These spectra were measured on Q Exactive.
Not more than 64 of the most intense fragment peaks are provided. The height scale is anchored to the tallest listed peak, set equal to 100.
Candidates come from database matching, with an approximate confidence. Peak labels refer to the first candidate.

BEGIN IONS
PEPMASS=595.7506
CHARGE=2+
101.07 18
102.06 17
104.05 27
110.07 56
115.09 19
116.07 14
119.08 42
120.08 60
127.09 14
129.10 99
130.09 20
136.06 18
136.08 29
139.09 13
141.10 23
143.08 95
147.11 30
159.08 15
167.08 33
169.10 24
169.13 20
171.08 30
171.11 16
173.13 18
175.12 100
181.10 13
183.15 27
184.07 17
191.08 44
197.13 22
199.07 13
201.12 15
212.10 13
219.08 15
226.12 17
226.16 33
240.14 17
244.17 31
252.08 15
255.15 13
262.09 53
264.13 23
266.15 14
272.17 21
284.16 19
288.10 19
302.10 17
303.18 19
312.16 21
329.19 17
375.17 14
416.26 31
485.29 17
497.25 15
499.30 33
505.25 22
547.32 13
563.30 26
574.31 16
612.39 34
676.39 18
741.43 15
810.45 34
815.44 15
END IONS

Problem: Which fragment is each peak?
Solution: 175.12: y1; 303.18: y2; 416.26: y3; 563.30: y4; 676.39: y5; 219.08: b2; 499.30: y4-CH4SO; 612.39: y5-CH4SO; 741.43: y6-CH4SO; 288.10: b3-H3PO4; 191.08: a2; 101.07: imm(Q); 102.06: imm(E); 104.05: imm(M)

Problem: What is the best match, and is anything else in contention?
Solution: SMS[Phospho]ELM[Oxidation]LQR
Certainty: 90%
Next best: S[Phospho]MSELM[Oxidation]LQR (5%)

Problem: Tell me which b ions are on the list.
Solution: b2.